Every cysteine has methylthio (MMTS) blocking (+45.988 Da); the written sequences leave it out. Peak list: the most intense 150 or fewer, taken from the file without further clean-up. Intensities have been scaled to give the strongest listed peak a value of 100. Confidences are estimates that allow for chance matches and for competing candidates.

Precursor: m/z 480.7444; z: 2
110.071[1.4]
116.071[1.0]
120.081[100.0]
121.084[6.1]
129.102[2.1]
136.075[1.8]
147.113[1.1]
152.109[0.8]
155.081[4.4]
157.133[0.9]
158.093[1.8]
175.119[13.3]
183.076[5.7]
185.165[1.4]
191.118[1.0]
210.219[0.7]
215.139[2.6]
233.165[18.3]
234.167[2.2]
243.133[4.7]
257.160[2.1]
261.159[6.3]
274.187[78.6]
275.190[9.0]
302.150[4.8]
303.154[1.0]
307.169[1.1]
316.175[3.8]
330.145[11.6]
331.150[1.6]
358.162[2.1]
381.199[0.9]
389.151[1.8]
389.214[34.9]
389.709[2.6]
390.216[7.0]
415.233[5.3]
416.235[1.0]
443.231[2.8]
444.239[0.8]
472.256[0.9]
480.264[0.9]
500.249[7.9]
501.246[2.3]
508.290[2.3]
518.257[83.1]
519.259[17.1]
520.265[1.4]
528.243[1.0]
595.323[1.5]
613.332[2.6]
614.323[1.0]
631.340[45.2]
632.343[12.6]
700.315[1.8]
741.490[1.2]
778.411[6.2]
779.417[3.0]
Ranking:
- [Gln->pyro-Glu]-QAFLEDVR | 0.99
Modifications: cyclisation to pyroglutamate on the N-terminus
Precursor error: +3.1 ppm
Share of listed intensity explained: 95%
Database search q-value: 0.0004
Peak annotations:
ion	m/z
y1	175.119
y2	274.187
y3	389.214
y4	518.257
y5	631.340
y5²⁺	316.175
y6	778.411
y6²⁺	389.709
b2	183.076
b3	330.145
b4	443.231
y1-NH3	158.093
y2-NH3	257.160
y4-H2O	500.249
y5-H2O	613.332
y5-H2O²⁺	307.169
y6-NH3²⁺	381.199
a2	155.081
a3	302.150
a4	415.233
internal-LE-CO	215.139
internal-FL-CO	233.165
internal-LE	243.133
internal-FL	261.159
internal-LED	358.162
immonium F	120.081
immonium F iso1	121.084
internal-FL-CO iso1	234.167
y2 iso1	275.190
a3 iso1	303.154
b3 iso1	331.150
y3 iso1	390.216
a4 iso1	416.235
y4 iso1	519.259
y4 iso2	520.265
y5 iso1	632.343
y6 iso1	779.417

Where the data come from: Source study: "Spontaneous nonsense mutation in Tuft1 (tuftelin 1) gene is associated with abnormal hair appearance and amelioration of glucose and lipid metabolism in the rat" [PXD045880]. The biological source of the sample is Rattus norvegicus. Sample details: strain: BXH6 recombinant inbred; material: liver; genotype: wild type. Protease used: trypsin. Data were collected with HCD fragmentation on Orbitrap Exploris 480.